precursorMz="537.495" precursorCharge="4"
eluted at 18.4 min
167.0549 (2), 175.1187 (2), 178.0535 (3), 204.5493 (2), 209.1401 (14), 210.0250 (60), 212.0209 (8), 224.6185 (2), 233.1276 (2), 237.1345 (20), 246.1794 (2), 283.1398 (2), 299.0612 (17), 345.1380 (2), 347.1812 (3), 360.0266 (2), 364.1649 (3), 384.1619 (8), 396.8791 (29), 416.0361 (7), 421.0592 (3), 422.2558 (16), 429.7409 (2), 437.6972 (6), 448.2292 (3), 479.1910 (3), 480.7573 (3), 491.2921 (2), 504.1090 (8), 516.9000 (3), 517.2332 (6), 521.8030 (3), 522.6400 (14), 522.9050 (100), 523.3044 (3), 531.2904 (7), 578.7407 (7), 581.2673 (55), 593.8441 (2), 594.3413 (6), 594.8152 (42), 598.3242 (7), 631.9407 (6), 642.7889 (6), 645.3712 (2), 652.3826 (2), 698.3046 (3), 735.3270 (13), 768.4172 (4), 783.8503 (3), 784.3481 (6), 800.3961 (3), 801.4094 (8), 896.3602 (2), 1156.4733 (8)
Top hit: HVQTDPGQKPYEC[Carbamidomethyl]KDC[Carbamidomethyl]GK (confidence 99%)
PTMs: carbamidomethylation on C13 and carbamidomethylation on C16 | Intensity explained: 47% | Bonds covered: 9 of 17 | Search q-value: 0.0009 | Source protein: Zinc finger protein 778 (ZNF778, Q96MU6) | Species: Homo sapiens | Observed mass: 2145.951 Da
Annotation: 364.16: y3, 479.19: y4, 384.16: y6^2, 896.36: y7, 1156.47: y9, 578.74: y9^2, 642.79: y10^2, 735.33: y12^2, 783.85: y13^2, 522.91: y13^3, 237.13: b2, 581.27: b5, 698.30: y11-NH3^2, 347.18: b3-H2O, 448.23: b4-H2O, 224.62: b4-H2O^2, 209.14: a2, 283.14: PGQ internal, 345.14: QTD internal, 784.35: y13^2+i

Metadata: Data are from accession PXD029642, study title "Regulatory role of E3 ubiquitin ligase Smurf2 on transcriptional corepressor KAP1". Species sampled: Homo sapiens. Sample conditions: strain: HEK293T; material: cells; genotype: FLAG-KAP1 overexpression. Peptides were produced with trypsin as the protease. The mass spectrometer used was Q Exactive, with HCD as the fragmentation method.